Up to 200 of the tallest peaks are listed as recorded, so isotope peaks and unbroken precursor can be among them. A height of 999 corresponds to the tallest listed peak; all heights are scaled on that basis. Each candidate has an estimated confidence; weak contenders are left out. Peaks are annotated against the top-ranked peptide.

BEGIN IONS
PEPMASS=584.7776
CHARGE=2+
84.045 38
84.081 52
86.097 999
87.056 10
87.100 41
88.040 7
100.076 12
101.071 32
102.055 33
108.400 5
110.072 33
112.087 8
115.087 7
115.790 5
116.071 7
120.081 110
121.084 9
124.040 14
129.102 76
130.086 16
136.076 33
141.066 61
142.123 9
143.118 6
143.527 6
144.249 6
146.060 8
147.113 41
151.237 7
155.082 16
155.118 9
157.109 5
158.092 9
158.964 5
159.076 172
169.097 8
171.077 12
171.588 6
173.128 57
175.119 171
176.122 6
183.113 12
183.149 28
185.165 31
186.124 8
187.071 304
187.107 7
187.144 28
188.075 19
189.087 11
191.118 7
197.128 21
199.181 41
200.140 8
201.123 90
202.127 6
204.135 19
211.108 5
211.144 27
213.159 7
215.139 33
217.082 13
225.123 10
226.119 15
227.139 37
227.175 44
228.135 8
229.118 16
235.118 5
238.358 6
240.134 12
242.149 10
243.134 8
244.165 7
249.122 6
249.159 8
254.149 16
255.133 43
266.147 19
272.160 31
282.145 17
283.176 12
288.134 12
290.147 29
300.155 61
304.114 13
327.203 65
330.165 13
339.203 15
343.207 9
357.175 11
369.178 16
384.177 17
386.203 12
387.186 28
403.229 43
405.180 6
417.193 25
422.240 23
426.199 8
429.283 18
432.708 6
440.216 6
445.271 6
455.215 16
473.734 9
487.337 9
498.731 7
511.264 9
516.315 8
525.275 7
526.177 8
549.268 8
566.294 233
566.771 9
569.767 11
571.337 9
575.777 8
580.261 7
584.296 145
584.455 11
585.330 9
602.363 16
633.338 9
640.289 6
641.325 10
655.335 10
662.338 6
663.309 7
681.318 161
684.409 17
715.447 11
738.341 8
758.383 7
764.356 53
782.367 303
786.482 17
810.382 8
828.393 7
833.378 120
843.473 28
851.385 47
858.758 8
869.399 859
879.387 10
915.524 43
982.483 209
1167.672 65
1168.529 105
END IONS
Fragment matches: 86.10: imm. L/I, 869.40: y7, 187.07: b2, 782.37: y6, 566.29: y4, 982.48: y8, 159.08: a2, 175.12: y1, 681.32: y5, 201.12: internal-IS, 300.16: b3, 173.13: internal-IS-CO, 764.36: y6-H2O, 851.39: y7-H2O, 403.23: y3, 87.10: imm. L/I+i, 84.05: imm. E-H2O, 102.06: imm. E, 215.14: internal-EI-CO, 136.08: imm. Y, 272.16: a3, 290.15: y2, 387.19: b4, 417.19: internal-ISTD, 188.08: b2+i, 282.15: b3-H2O, 229.12: internal-LD, 369.18: b4-H2O, 330.17: internal-EIS, 217.08: internal-TD, 304.11: internal-STD, 386.20: y3-NH3, 171.08: internal-ST-H2O, 183.11: internal-IS-H2O, 189.09: internal-ST, 225.12: internal-EI-H2O, 158.09: y1-NH3, 243.13: internal-EI, 575.78: precursor-H2O(2+), 112.09: imm. R-NH3, 549.27: y4-NH3, 426.20: y7-H2O(2+), 663.31: y5-H2O, 88.04: imm. D, 202.13: internal-IS+i, 176.12: y1+i, 157.11: y1-H2O
Assignment: GEISTDYLDR
Estimated probability: 99%
Formula: C49H77N13O20; Error: -0.1 ppm; Matched intensity: 68%; Organism: Candidatus Nitrosocaldus; Observed mass: 1167.541 Da

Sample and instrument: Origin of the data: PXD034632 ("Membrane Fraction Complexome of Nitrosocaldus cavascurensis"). The sample material stems from Candidatus Nitrosocaldus cavascurensis. The study investigates the subunit composition of the archaeal ammonia monooxygenase (AMO) complex using blue-native PAGE complexome profiling of membrane protein complexes. This dataset covers the thermophilic ammonia-oxidizing archaeon Nitrosocaldus cavascurensis, grown as a bioreactor batch culture; selected gel bands from one membrane preparation were analysed by mass spectrometry. Recorded for this sample: material: cell membrane fraction; medium: freshwater medium with 1 mM ammonium chloride and 1 mM pyruvate; setting: bioreactor batch culture at 68 °C, pH 7.0; extract: n-dodecyl-beta-D-maltoside solubilized membrane proteins, blue-native PAGE gel bands. The protease used was trypsin. Acquired on Q Exactive HF. The peak lists were processed by MaxQuant, which moves fragments of known charge to their 1+ m/z.